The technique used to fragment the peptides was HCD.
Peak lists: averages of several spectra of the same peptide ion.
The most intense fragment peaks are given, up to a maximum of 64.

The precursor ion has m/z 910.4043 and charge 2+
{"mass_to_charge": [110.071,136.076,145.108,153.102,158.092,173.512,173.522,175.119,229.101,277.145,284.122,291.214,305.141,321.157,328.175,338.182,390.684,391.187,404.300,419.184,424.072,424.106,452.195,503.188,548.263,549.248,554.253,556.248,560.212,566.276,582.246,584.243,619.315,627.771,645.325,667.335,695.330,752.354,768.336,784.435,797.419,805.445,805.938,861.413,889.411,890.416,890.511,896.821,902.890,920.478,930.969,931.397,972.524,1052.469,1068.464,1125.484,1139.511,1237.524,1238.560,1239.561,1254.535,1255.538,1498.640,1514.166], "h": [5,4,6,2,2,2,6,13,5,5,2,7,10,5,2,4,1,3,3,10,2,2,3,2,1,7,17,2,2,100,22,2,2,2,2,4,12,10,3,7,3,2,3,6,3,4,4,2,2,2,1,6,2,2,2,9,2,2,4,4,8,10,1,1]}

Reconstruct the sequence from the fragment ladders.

A precursor at m/z 910.4043 with charge 2+ means a neutral mass of 1818.794 Da.

y ladder (C-terminus first), start = water + proton (19.018):
y1 175.119: +156.101 = R
y2 338.182: +163.063 = Y
y4 566.276: +228.094 = possibly D + L/I, or E + V, or M + P, or N + N (order not shown)
y6 768.336: +202.060 = possibly A + M, or C + V, or D + S (order not shown)
y7 931.397: +163.061 = Y
y8 1068.464: +137.067 = H
y9 1125.484: +57.020 = G
y10 1238.560: +113.076 = L/I
Between the last y ion and the whole peptide (MH+): 581.24 = an open gap

Reading the b ions from the N-terminus, with a proton (1.007) as the start:
b? 305.141: +304.134 = possibly C + G, after taking off the terminal +144.10 (order not shown)
b? 419.184: +114.043 = N
b? 582.246: +163.062 = Y
b? 695.330: +113.084 = L/I
b? 752.354: +57.024 = G
b? 889.411: +137.057 = H
b? 1052.469: +163.058 = Y
b? 1139.511: +87.042 = S
b? 1254.535: +115.024 = D

These steps get as far as {304.134}NYLGHYSD{228.094}YR, leaving the gaps open. L stands for leucine or isoleucine, which have the same mass.

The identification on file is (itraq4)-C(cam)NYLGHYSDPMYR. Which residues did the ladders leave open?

(itraq4)-C(cam) accounts for the 304.134 gap (calc. 304.133).
PM accounts for the 228.094 gap (calc. 228.093).
The whole peptide comes to 1818.794 Da, against 1818.794 measured.

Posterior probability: 0.99
Peak labels: 175.119 -> y1 +R, 338.182 -> y2 +Y, 566.276 -> y4 +PM, 768.336 -> y6 +SD, 931.397 -> y7 +Y, 1068.464 -> y8 +H, 1125.484 -> y9 +G, 1238.560 -> y10 +L, 305.141 -> b1 +(itraq4)-C(cam), 419.184 -> b2 +N, 582.246 -> b3 +Y, 695.330 -> b4 +L, 752.354 -> b5 +G, 889.411 -> b6 +H, 1052.469 -> b7 +Y, 1139.511 -> b8 +S, 1254.535 -> b9 +D, 627.771 -> b9^2+, 158.092 -> y1-NH3, 321.157 -> y2-NH3, 452.195 -> y3-NH3, 548.263 -> y4-H2O, 549.248 -> y4-NH3, 1498.640 -> y12-NH3, 277.145 -> a1, 391.187 -> a2, 554.253 -> a3, 667.335 -> a4, 861.413 -> a6, 229.101 -> internal-PM, 503.188 -> internal-HYSD, 110.071 -> Imm-H, 136.076 -> Imm-Y, 145.108 -> tag ion, 1239.561 -> y10 13C, 1255.538 -> b9 13C